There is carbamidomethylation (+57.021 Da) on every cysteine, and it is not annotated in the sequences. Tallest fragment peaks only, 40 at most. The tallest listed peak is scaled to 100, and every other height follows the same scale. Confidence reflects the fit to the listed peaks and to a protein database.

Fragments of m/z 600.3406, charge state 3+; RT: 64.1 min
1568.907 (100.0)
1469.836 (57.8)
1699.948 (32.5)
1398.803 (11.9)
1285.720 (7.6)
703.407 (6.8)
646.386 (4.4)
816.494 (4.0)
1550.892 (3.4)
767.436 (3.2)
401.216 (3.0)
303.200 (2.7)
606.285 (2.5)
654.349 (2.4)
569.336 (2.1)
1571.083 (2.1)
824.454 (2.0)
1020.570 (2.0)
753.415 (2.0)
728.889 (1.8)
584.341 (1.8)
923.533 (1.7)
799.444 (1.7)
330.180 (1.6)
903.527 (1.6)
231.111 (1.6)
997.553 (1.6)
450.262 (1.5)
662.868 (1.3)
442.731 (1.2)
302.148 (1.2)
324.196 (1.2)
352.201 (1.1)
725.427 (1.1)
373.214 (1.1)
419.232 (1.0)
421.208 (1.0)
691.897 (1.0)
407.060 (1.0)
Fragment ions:
y3 +GVK: 303.200
y4 +F: 450.262
y6 +PV: 646.386
y7 +G: 703.407
y8 +L: 816.494
y9 +S: 903.527
y12 +REP: 1285.720
y13 +L: 1398.803
y14 +A: 1469.836
y15 +V: 1568.907
y16 +M: 1699.948
b2 +VM: 231.111
b3 +V: 330.180
b4 +A: 401.216
b7 +LRE: 799.444
y15-H2O: 1550.892
Suggested sequence: VMVALREPSLGPVFGVK, probability 0.99
Modified residues: none; Chemical formula: C83H139N21O21S; Precursor error: -9.7 ppm; Bonds covered: 12 of 16; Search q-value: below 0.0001; Order not shown by the fragments: R6-E7, P12-V13, G15-K17

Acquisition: The proteins were cleaved with trypsin.